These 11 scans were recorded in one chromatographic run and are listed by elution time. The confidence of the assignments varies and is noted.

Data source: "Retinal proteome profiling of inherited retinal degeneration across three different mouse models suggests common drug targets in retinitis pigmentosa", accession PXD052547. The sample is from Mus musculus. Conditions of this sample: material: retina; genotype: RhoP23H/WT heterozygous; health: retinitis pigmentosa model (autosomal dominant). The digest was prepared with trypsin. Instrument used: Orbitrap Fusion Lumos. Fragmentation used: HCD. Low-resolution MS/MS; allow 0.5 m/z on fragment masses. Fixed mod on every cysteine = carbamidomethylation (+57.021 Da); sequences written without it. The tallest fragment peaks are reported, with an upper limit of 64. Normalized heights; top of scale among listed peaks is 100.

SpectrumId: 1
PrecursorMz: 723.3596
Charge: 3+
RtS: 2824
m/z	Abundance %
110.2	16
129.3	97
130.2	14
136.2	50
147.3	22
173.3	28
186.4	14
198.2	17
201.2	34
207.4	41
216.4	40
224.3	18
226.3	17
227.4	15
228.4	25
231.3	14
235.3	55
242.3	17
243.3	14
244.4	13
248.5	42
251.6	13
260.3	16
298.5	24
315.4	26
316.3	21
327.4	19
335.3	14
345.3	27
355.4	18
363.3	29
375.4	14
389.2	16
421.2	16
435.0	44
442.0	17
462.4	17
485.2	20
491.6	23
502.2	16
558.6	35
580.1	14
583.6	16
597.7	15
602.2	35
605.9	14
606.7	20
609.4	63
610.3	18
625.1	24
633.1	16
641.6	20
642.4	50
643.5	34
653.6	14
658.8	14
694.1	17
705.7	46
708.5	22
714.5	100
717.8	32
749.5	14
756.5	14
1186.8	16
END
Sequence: SKEIESGHIFTVNDQFTSK selected as M+1
P(correct): 0.80
Other candidates: none in contention
Peak assignments: 714.5 -> b7-NH3 | 129.3 -> y1-H2O | 435.0 -> b8++ | 216.4 -> b2 | 173.3 -> b3++ | 345.3 -> b3 | 491.6 -> b9++ | 147.3 -> y1 | 708.5 -> y6-NH3 | 606.7 -> b11-H2O++ | 641.6 -> y11-H2O++ | 110.2 -> H immonium | 1186.8 -> y10 | 335.3 -> y3

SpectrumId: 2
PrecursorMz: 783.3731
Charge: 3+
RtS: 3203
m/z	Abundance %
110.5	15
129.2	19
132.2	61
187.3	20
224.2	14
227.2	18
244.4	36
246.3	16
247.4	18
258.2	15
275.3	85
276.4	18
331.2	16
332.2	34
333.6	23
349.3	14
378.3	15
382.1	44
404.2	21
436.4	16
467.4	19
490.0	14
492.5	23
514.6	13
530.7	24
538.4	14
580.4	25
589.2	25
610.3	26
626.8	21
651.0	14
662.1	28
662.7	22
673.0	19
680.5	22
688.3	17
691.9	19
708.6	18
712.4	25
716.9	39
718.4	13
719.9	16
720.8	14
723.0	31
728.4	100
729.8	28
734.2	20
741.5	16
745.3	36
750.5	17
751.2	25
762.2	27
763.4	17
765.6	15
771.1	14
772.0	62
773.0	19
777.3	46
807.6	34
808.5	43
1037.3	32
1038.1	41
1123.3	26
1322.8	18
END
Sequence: NCGCLEASPSLEQLREENLK selected as M+1
P(correct): 0.70
Other candidates: none in contention
Peak assignments: 728.4 -> y12++ | 275.3 -> b2 | 772.0 -> y13++ | 777.3 -> prec-H2O+++ | 745.3 -> y19+++ | 807.6 -> y14++ | 332.2 -> b3 | 1037.3 -> y18++ | 734.2 -> b6 | 673.0 -> y17+++ | 691.9 -> y18+++ | 651.0 -> b12-H2O++

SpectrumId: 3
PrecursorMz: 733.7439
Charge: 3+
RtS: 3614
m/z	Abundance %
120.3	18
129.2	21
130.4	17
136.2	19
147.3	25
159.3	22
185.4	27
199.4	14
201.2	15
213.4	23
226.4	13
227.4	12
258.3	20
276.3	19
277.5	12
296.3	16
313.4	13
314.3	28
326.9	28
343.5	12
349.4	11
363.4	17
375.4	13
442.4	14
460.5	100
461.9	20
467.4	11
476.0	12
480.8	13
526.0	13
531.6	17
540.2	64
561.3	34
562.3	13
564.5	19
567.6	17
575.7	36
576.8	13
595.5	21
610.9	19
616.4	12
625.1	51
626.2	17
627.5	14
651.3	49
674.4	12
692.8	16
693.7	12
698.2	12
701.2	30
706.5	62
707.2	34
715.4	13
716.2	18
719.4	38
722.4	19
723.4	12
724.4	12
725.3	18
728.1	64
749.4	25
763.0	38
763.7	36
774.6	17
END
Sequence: RREPLPSLEAVYLITPSEK selected as M+1
P(correct): 0.90
Other candidates: none in contention
Explained intensity: 41%
Peak assignments: 460.5 -> y4 | 540.2 -> b9++ | 706.5 -> b12++ | 625.1 -> b11++ | 763.0 -> b13++ | 575.7 -> b10++ | 561.3 -> y5 | 326.9 -> b5++ | 749.4 -> b6 | 147.3 -> y1 | 129.2 -> a1 or y1-H2O | 276.3 -> y2 | 136.2 -> Y immonium | 363.4 -> y3 | 296.3 -> b2-NH3 | 562.3 -> y5 13C | 375.4 -> b6++ | 313.4 -> b2 | 674.4 -> y6

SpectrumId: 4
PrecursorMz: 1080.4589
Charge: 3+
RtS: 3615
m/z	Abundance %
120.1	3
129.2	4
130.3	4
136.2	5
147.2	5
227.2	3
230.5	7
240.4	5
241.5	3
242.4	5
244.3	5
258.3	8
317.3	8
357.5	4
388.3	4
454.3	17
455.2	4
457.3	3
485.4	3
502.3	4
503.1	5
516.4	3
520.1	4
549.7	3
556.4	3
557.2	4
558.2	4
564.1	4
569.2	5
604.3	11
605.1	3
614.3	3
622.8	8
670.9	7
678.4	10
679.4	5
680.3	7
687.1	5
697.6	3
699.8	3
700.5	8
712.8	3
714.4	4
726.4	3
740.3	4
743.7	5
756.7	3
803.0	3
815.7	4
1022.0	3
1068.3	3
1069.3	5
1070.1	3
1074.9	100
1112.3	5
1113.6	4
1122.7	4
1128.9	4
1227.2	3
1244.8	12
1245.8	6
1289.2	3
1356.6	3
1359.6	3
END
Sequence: QEFDTMEDHAGDYTLLQDQEGDMDHGLK selected as M+1
P(correct): 0.60
Other candidates: QEFDTMEDHAGDYTLLQ(deam)DQEGDMDHGLK, probability 0.15; QEFDTMEDHAGDYTLLQDQ(deam)EGDMDHGLK, probability 0.10
Peak assignments for the leading candidate: 454.3 -> y4 | 604.3 -> b5-NH3 | 700.5 -> y6 | 258.3 -> b2 | 317.3 -> y3 | 242.4 -> y2-H2O | 147.2 -> y1 | 136.2 -> Y immonium | 455.2 -> y4 13C | 388.3 -> b3-NH3 | 502.3 -> b4-H2O | 520.1 -> b4 | 120.1 -> F immonium | 605.1 -> b5-NH3 13C

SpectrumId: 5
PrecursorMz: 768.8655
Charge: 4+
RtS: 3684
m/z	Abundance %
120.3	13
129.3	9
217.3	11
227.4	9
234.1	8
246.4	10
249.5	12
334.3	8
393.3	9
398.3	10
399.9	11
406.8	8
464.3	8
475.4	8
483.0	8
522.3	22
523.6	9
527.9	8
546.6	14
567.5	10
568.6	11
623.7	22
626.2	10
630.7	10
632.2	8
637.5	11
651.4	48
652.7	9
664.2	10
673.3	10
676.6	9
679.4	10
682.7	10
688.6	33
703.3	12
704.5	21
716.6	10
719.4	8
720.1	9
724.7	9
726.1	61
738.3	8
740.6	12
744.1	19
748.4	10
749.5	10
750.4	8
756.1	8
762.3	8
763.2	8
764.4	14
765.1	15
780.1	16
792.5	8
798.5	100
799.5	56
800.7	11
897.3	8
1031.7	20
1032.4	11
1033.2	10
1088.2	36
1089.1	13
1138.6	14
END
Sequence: LM(ox)HPQPEDPAKESVQDENLVFEEFAR selected as M+1
P(correct): 0.80
Other candidates: LM(ox)HPQPEDPAKESVQDEN(deam)LVFEEFAR, probability 0.05
Peak assignments for the leading candidate: 798.5 -> y6 | 726.1 -> b19+++ | 799.5 -> y6 13C | 651.4 -> y5 | 1088.2 -> b19++ | 522.3 -> y4 | 1031.7 -> b18++ | 764.4 -> prec-H2O++++ | 120.3 -> F immonium | 399.9 -> y6++ | 246.4 -> y2 | 398.3 -> b3 | 393.3 -> y3 | 483.0 -> b8++ | 897.3 -> y7

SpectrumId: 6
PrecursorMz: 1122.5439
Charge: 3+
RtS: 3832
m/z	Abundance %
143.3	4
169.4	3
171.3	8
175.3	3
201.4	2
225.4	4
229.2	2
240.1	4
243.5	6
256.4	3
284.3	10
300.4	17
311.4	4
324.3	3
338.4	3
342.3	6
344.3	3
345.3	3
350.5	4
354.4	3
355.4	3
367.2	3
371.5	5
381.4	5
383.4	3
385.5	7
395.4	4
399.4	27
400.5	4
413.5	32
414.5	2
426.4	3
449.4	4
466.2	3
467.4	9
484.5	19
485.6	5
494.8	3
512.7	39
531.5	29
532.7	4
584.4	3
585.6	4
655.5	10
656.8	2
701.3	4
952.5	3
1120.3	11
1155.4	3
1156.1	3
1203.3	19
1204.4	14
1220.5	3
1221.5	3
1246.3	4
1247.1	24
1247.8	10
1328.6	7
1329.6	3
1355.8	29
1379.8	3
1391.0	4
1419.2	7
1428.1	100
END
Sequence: LGIEVPTYSPN(deam)SSQVYNDICERPVDSTPAR
P(correct): 0.25
Other candidates: LGIEVPTYSPNSSQVYN(deam)DICERPVDSTPAR, probability 0.25; LGIEVPTYSPNSSQ(deam)VYNDICERPVDSTPAR, probability 0.20
Peak assignments for the leading candidate: 1428.1 -> y25++ | 413.5 -> b4 | 531.5 -> y5 | 1247.1 -> y22++ | 484.5 -> a5 | 1120.3 -> b20++ | 284.3 -> b3 | 171.3 -> b2 | 143.3 -> a2 | 395.4 -> b4-H2O | 532.7 -> y5 13C | 175.3 -> y1 | 256.4 -> a3 | 1155.4 -> y20++ | 426.4 -> y4-H2O | 414.5 -> b4 13C

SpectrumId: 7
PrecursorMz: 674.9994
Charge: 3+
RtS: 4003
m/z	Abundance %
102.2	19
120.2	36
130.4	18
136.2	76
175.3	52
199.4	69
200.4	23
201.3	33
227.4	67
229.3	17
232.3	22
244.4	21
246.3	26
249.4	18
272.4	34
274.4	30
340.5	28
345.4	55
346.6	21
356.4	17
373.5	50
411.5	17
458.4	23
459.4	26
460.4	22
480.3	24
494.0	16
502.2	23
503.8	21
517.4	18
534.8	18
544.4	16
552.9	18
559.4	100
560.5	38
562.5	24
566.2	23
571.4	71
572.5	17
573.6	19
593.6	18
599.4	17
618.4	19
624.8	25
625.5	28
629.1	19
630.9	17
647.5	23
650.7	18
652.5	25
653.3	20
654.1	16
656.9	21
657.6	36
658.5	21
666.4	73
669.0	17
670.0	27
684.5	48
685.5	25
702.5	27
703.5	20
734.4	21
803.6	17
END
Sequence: ILIACLYEENEDGEVVR selected as M+1
P(correct): 0.85
Other candidates: none in contention
Explained intensity: 43%
Peak assignments: 559.4 -> y5 | 136.2 -> Y immonium | 571.4 -> b5 | 199.4 -> a2 | 227.4 -> b2 | 175.3 -> y1 | 373.5 -> y3 | 684.5 -> b6 | 560.5 -> y5 13C | 274.4 -> y2 | 340.5 -> b3 | 670.0 -> y11++ | 459.4 -> y8++ | 685.5 -> b6 13C | 411.5 -> b4 | 803.6 -> y7 | 356.4 -> y3-NH3 | 572.5 -> b5 13C | 669.0 -> prec-H2O+++

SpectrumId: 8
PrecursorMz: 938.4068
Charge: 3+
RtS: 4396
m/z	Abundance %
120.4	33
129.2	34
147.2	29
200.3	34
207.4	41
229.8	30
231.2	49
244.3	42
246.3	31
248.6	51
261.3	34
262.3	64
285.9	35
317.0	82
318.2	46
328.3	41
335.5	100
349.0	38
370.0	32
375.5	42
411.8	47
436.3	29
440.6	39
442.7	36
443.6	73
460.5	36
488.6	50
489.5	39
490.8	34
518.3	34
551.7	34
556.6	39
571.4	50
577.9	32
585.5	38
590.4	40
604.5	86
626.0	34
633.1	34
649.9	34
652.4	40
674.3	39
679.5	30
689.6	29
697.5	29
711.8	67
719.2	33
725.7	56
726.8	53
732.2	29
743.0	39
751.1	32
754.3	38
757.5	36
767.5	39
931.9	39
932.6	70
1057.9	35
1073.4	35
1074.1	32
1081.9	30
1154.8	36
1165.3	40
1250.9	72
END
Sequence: none found

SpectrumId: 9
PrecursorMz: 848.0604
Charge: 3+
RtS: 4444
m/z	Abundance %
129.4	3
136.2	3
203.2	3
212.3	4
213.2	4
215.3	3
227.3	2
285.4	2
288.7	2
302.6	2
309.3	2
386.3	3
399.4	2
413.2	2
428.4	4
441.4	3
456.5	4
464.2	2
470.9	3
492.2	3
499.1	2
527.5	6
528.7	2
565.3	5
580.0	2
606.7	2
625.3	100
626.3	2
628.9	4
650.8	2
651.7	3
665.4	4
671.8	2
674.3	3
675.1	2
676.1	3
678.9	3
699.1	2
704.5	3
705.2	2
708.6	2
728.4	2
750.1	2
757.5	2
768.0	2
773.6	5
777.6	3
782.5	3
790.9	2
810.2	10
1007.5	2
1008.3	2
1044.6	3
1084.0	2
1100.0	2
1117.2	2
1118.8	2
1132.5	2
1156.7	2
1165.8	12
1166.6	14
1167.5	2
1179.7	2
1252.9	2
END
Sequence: GGPPFAFVEFEDPRDAEDAVYGR selected as M+1
P(correct): 0.30
Other candidates: GGPPFAFVEFEDPR(cit)DAEDAVYGR, probability 0.05
Peak assignments for the leading candidate: 625.3 -> y11++ | 1165.8 -> y20++ | 527.5 -> b6 | 773.6 -> b8 | 456.5 -> b5 | 212.3 -> b3 | 215.3 -> y2-NH3 | 136.2 -> Y immonium | 309.3 -> b4

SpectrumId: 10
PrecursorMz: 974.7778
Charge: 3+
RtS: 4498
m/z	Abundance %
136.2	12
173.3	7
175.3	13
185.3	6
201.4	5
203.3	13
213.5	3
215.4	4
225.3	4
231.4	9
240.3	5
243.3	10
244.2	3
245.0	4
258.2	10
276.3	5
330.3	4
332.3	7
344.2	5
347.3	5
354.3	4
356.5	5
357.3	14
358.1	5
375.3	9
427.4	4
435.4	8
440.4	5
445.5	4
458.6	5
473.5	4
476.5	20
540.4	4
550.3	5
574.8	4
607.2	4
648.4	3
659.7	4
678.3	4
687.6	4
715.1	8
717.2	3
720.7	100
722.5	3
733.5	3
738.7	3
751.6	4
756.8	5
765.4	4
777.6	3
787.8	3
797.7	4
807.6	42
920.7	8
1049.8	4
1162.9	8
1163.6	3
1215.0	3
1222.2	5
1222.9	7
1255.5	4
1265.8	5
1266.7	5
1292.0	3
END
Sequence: SSTVTSDDNDNEYTTELELSPFSTIR selected as M+1
P(correct): 0.75
Other candidates: SSTVTSDDNDN(deam)EYTTELELSPFSTIR, probability 0.05; SSTVTSDDN(deam)DNEYTTELELSPFSTIR, probability 0.05
Peak assignments for the leading candidate: 720.7 -> y6 | 807.6 -> y7 | 476.5 -> y4 | 357.3 -> b4-H2O | 175.3 -> y1 or b2 | 136.2 -> Y immonium | 258.2 -> b3-H2O | 375.3 -> b4 | 920.7 -> y8 | 715.1 -> b13++ | 1162.9 -> y10 | 276.3 -> b3 | 1049.8 -> y9

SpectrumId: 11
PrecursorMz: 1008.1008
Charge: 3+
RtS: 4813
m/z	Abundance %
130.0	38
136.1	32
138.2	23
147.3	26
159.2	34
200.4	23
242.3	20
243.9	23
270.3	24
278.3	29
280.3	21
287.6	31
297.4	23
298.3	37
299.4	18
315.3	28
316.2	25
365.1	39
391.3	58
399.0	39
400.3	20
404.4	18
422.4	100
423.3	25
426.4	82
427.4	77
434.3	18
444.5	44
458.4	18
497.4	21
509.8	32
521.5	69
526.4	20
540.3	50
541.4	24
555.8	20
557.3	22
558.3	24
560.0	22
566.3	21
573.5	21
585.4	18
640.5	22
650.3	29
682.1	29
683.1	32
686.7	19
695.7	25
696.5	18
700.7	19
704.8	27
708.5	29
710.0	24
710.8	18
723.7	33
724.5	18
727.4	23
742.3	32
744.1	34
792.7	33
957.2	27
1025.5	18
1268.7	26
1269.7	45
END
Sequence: QWEICDDYPSLQAM(ox)GWFNNEVGSMK selected as M+1
P(correct): 0.75
Other candidates: QWEICDDYPSLQ(deam)AM(ox)GWFNNEVGSMK, probability 0.10
Peak assignments for the leading candidate: 422.4 -> y4 | 426.4 -> b3-H2O | 521.5 -> y5 | 444.5 -> b3 | 365.1 -> y3 | 159.2 -> W immonium | 744.1 -> y13++ | 136.1 -> Y immonium | 278.3 -> y2 | 708.5 -> y12++ | 650.3 -> y6 | 315.3 -> b2 | 147.3 -> y1 | 1268.7 -> y11 | 423.3 -> y4 13C | 297.4 -> b2-H2O | 557.3 -> b4 | 404.4 -> y4-H2O | 1025.5 -> y9